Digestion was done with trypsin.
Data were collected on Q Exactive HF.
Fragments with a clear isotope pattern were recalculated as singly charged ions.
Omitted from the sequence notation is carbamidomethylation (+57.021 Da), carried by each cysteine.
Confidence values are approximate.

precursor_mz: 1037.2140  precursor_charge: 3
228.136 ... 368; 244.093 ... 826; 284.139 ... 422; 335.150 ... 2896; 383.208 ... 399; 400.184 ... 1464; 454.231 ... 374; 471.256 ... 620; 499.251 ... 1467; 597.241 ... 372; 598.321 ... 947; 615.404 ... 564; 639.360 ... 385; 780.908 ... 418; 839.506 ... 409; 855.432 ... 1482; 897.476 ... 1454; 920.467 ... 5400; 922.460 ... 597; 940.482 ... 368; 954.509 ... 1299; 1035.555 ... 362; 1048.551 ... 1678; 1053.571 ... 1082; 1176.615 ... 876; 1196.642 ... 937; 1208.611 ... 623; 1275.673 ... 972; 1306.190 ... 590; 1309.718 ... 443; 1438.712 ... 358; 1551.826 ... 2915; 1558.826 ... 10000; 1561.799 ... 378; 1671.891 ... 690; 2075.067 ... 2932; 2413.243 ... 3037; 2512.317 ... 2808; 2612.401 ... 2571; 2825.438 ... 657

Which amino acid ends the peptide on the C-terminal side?
Arginine, symbol R.

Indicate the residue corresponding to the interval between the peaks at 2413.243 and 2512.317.
The gap is 99.074, which matches valine (V), residue mass 99.068.

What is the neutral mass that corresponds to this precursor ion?
3108.620 Da, where the mass equals 3 times (m/z − 1.00728).

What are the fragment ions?
335.150 (y2 +CR), 597.241 (y4 +FD), 920.467 (y7 +PII), 1048.551 (y8 +K), 1176.615 (y9 +Q), 1275.673 (y10 +V), 1558.826 (y12 +PW), 1671.891 (y13 +I), 2413.243 (y20), 2512.317 (y21 +V), 1306.190 (y22(2+) +V), 2825.438 (y24 +DV), 400.184 (b4), 499.251 (b5 +V), 598.321 (b6 +V), 940.482 (b10), 1438.712 (b14), 1551.826 (b15 +I), 922.460 (b10-H2O), 471.256 (a5), 228.136 (int. VQ), 244.093 (int. QD), 284.139 (int. PW), 383.208 (int. PWV), 639.360 (int. PWVQK)

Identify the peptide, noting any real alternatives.
GVQDVVVGEGTHFLIPWVQKPIIFDCR
Confidence in the match: near certain, 99%